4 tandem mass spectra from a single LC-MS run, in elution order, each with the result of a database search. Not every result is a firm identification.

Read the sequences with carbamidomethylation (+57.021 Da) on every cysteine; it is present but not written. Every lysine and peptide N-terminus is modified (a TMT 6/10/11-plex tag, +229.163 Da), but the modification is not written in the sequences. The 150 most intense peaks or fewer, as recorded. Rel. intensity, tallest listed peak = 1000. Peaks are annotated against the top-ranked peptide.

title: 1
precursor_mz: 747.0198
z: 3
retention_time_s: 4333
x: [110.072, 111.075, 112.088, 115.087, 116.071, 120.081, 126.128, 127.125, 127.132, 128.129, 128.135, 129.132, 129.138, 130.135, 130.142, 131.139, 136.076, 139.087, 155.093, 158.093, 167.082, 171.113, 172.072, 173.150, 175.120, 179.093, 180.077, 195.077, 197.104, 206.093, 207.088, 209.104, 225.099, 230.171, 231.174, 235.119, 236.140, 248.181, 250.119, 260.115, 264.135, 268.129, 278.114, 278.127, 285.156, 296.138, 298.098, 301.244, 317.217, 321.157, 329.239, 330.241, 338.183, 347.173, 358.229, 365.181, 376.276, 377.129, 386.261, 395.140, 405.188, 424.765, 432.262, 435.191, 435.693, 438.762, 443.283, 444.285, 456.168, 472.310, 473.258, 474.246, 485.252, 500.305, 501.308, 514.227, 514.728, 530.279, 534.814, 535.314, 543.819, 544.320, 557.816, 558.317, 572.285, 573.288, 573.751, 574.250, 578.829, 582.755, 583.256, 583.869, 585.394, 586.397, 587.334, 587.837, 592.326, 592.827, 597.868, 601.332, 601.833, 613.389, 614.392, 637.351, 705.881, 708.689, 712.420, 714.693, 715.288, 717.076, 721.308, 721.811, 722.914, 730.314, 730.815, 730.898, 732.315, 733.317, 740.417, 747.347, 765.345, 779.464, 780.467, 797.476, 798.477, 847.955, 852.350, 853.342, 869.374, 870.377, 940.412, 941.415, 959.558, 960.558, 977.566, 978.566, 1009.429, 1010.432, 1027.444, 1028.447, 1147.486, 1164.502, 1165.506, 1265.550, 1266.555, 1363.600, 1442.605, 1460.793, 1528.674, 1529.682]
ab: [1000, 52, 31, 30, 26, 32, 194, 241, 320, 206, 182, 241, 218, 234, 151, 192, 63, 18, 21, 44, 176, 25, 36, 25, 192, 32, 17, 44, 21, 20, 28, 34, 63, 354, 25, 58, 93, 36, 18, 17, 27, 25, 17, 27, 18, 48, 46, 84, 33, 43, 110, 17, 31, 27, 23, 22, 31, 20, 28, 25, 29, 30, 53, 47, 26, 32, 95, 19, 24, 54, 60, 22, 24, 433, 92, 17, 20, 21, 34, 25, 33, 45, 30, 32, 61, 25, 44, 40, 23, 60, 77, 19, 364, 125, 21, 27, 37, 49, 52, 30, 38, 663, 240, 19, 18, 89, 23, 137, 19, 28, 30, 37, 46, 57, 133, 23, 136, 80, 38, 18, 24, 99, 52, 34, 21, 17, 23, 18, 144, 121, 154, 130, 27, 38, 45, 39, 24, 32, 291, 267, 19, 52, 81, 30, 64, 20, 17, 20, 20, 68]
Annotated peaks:
ion	m/z
y1 +R	175.120
y2 +Y	338.183
y3 +F	485.252
y4 +S	572.285
y5 +C	732.315
y6 +H	869.374
y6^2	435.191
y7 +A	940.412
y8 +S	1027.444
y8^2	514.227
y9 +H	1164.502
y9^2	582.755
y10 +T	1265.550
b1 +V	329.239
b2 +N	443.283
b3 +G	500.305
b4 +L	613.389
y1-17	158.093
y2-17	321.157
y5-17	715.288
y6-17	852.350
y8-18	1009.429
y9-17	1147.486
y9-18^2	573.751
y13-98	1528.674
b6-98	779.464
b8-98	977.566
b9-98^2	557.816
b10-98^2	601.332
a1	301.244
a3	472.310
a4	585.394
int GL	171.113
int NG	172.072
int HS-28	197.104
int HS-18	207.088
int AH	209.104
int HS	225.099
int HSA-18	278.127
int NGL	285.156
int HSA	296.138
int HC	298.098
int CSF-18	377.129
int CSF	395.140
int SAHC	456.168
H immonium	110.072
R-17 immonium	112.088
F immonium	120.081
Y immonium	136.076
cleaved tag	230.171
tag reporter	126.128
tag reporter	127.125
tag reporter	127.132
tag reporter	128.129
tag reporter	128.135
tag reporter	129.132
tag reporter	129.138
tag reporter	130.135
tag reporter	130.142
tag reporter	131.139
H immonium isotope	111.075
cleaved tag isotope	231.174
b1 isotope	330.241
y6^2 isotope	435.693
b2 isotope	444.285
b3 isotope	501.308
y8^2 isotope	514.728
b9-98^2 isotope	558.317
y4 isotope	573.288
y9-18^2 isotope	574.250
y9^2 isotope	583.256
a4 isotope	586.397
b10-98^2 isotope	601.833
b4 isotope	614.392
y5 isotope	733.317
b6-98 isotope	780.467
y6 isotope	870.377
y7 isotope	941.415
b8-98 isotope	978.566
y8 isotope	1028.447
Putative IDs:
- VNGLPS[Phospho]PTHSAHCSFYR (0.85)
- VNGLPSPT[Phospho]HSAHCSFYR (0.10)
Theoretical neutral mass: 2238.0244 Da
Explained intensity: 77%
Order not shown by the fragments: P5-P7

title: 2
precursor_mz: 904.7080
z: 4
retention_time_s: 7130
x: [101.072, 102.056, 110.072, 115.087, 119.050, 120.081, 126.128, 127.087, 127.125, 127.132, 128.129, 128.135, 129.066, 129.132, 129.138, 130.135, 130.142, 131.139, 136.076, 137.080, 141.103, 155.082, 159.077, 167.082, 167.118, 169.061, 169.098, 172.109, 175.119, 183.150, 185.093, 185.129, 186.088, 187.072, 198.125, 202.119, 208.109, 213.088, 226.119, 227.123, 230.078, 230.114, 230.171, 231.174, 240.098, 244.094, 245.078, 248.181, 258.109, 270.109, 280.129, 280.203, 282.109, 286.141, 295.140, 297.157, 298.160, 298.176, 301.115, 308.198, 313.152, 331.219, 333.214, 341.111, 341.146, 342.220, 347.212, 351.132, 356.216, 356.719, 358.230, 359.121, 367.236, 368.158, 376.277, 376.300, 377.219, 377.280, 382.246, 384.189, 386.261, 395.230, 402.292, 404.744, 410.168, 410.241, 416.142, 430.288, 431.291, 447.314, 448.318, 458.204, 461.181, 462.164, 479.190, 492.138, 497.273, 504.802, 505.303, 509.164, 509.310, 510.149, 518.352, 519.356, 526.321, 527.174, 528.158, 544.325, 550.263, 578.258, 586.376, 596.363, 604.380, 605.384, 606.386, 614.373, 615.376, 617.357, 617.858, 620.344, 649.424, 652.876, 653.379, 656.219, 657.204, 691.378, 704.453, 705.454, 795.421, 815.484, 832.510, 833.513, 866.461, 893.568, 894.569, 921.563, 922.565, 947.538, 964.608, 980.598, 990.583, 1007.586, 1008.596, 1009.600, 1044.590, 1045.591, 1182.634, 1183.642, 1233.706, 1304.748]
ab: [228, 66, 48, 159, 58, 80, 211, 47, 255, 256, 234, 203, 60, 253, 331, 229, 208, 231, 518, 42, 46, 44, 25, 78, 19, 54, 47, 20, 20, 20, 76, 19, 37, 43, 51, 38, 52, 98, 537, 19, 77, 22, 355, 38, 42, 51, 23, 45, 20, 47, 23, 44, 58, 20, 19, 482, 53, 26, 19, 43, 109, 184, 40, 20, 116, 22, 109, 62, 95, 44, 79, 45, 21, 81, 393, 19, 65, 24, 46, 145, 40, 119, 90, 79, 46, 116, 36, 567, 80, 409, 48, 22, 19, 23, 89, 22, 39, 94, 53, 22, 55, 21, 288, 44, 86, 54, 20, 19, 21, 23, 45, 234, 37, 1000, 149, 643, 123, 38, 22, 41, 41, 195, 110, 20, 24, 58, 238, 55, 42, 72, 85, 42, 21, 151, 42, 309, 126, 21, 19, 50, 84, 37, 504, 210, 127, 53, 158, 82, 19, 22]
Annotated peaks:
ion	m/z
y1 +K	376.277
y2 +A	447.314
y3 +A	518.352
y4 +S	605.384
y5 +V	704.453
y6 +Q	832.510
y7 +D	947.538
y8 +P	1044.590
b1 +T	331.219
b2 +V	430.288
b4 +PS	614.373
b7 +PPI	921.563
b8 +S	1008.596
b10 +PQ	1233.706
b11 +A	1304.748
y6-17	815.484
b4-18	596.363
b8-18	990.583
a2	402.292
a4	586.376
a7	893.568
a8	980.598
int SA	159.077
int PS-18	167.082
int EG-18	169.061
int PS	185.093
int AL	185.129
int EG	187.072
int PQ-28	198.125
int PD	213.088
int PQ	226.119
int ND	230.078
int SAA	230.114
int EQ-18	240.098
int EN	244.094
int DE	245.078
int EQ	258.109
int VEG	286.141
int SPQ-18	295.140
int PQA	297.157
int PIS	298.176
int GEN	301.115
int PPI	308.198
int SPQ	313.152
int END-18	341.111
int PDQ	341.146
int END	359.121
int SPQA	384.189
int SPPI	395.230
int PQAL	410.241
int GEND	416.142
int PQALV	509.310
int PPISPQ	620.344
Q immonium	101.072
E immonium	102.056
cleaved tag	230.171
tag reporter	126.128
tag reporter	127.125
tag reporter	127.132
tag reporter	128.129
tag reporter	128.135
tag reporter	129.132
tag reporter	129.138
tag reporter	130.135
tag reporter	130.142
tag reporter	131.139
int PQ isotope	227.123
cleaved tag isotope	231.174
int PQA isotope	298.160
y1 isotope	377.280
b2 isotope	431.291
y2 isotope	448.318
y3 isotope	519.356
y4 isotope	606.386
b4 isotope	615.376
y5 isotope	705.454
y6 isotope	833.513
a7 isotope	894.569
b7 isotope	922.565
b8 isotope	1009.600
y8 isotope	1045.591
Putative IDs:
- TVPSPPISPQALVEGENDEQSS[Phospho]PDQVSAAK (0.60)
- TVPSPPISPQALVEGENDEQS[Phospho]SPDQVSAAK (0.25)

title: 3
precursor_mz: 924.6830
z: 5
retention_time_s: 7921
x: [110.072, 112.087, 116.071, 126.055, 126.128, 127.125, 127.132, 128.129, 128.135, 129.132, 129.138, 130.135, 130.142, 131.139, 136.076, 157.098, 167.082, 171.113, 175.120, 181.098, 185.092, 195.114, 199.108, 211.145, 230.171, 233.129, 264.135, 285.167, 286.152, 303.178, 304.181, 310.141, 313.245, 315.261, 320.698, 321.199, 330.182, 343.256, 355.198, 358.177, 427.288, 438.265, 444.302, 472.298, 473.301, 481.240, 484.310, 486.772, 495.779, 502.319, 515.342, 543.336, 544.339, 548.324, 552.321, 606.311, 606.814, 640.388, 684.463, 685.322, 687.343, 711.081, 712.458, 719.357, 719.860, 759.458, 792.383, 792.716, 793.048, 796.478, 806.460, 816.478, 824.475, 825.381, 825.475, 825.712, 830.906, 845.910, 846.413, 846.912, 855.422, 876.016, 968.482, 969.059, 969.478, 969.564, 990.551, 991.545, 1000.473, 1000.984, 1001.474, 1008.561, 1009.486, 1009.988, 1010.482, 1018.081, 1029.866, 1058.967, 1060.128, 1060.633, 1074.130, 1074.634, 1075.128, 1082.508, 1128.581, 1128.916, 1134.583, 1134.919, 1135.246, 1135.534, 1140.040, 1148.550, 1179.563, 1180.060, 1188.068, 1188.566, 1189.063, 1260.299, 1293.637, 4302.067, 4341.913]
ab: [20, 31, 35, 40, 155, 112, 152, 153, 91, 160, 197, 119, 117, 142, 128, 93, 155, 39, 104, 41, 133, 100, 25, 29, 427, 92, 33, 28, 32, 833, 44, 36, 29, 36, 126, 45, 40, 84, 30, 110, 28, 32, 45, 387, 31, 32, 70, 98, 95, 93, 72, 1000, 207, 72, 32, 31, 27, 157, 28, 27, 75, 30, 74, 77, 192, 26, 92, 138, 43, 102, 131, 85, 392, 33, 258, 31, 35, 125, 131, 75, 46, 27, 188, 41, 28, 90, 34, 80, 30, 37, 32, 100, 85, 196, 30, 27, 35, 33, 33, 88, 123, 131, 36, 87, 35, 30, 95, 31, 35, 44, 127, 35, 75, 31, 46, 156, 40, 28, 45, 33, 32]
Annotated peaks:
ion	m/z
y1 +R	175.120
y2 +Q	303.178
y6	687.343
y9 +PPS	968.482
y11^2 +RS	606.311
y13^2 +PE	719.357
b1 +L	343.256
b2 +E	472.298
b3 +A	543.336
b4 +P	640.388
b6 +PS	824.475
b8 +PS	1008.561
b16^2	969.059
b18^2 +PL	1074.130
y2-18	285.167
y2-17	286.152
y16-98^2	845.910
y19-98^2	1009.486
y22-98^2	1188.068
b6-18	806.460
b8-18	990.551
a1	315.261
a2	444.302
a3	515.342
a6	796.478
int PS-28	157.098
int PS-18	167.082
int LG	171.113
int PT-18	181.098
int PS	185.092
int PP	195.114
int PT	199.108
int PL	211.145
int PSLG	355.198
int PPY	358.177
int GSK-18	484.310
int GSK	502.319
int PPYPTE	685.322
R-17 immonium	112.087
Y immonium	136.076
cleaved tag	230.171
tag reporter	126.128
tag reporter	127.125
tag reporter	127.132
tag reporter	128.129
tag reporter	128.135
tag reporter	129.132
tag reporter	129.138
tag reporter	130.135
tag reporter	130.142
tag reporter	131.139
y2 isotope	304.181
b2 isotope	473.301
b3 isotope	544.339
y11^2 isotope	606.814
b6 isotope	825.475
y16-98^2 isotope	846.413
y16-98^2 2nd isotope	846.912
y9 isotope	969.478
b16^2 isotope	969.564
y19-98^2 isotope	1009.988
y19-98^2 2nd isotope	1010.482
b18^2 isotope	1074.634
b18^2 2nd isotope	1075.128
Putative IDs:
- LEAPPSPSLGSGLGSKPLPPYPTEPSS[Phospho]PERSPPSPATDQR (0.70)
- LEAPPSPSLGSGLGSKPLPPYPTEPS[Phospho]SPERSPPSPATDQR (0.20)

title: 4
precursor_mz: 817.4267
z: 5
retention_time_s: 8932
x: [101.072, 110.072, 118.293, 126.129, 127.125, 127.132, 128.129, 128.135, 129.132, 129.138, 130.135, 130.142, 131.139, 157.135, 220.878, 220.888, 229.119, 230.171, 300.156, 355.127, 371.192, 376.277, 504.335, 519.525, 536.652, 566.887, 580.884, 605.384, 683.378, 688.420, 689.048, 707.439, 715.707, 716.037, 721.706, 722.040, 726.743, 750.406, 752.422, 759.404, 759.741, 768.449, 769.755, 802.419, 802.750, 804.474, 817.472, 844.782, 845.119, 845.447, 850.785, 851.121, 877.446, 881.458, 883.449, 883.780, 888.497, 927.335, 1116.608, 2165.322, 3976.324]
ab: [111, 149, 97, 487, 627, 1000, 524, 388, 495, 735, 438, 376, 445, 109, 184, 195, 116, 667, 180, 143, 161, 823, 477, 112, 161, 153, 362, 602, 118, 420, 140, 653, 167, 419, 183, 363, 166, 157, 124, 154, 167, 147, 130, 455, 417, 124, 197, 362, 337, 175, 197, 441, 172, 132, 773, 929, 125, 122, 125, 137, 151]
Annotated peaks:
ion	m/z
y1 +K	376.277
y2 +Q	504.335
y3 +T	605.384
y4 +M[Oxidation]	752.422
y5 +E	881.458
b4^2	580.884
b14^3	721.706
b15^3 +I	759.404
b16^3 +E	802.419
b18^3 +QD	883.449
y4-64	688.420
y6-64	888.497
y8-64	1116.608
b7-98^2	707.439
int DL	229.119
int DLA	300.156
int IEQ	371.192
Q immonium	101.072
H immonium	110.072
cleaved tag	230.171
tag reporter	126.129
tag reporter	127.125
tag reporter	127.132
tag reporter	128.129
tag reporter	128.135
tag reporter	129.132
tag reporter	129.138
tag reporter	130.135
tag reporter	130.142
tag reporter	131.139
b14^3 isotope	722.040
b15^3 isotope	759.741
b16^3 isotope	802.750
b18^3 isotope	883.780
Putative IDs:
- KKSEPSS[Phospho]PDHGSSAIEQDLAALDAEM[Oxidation]TQK (0.75)
- KKSEPS[Phospho]SPDHGSSAIEQDLAALDAEM[Oxidation]TQK (0.15)

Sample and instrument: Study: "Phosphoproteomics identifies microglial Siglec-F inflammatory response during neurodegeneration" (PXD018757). Sample organism: Mus musculus. Phosphoproteomics of mouse models of neurodegeneration (CK-p25, 5XFAD, Tau P301S) in hippocampus and cortex, compared with wild-type or control mice. TMT-multiplexed peptides were enriched for phosphotyrosine, MAPK/CDK substrate motifs or global phosphopeptides. Experimental condition: method: TMT labelled, phosphopeptide enrichment, LC-MS/MS. Digestion was done with trypsin. Ions fragmented via HCD.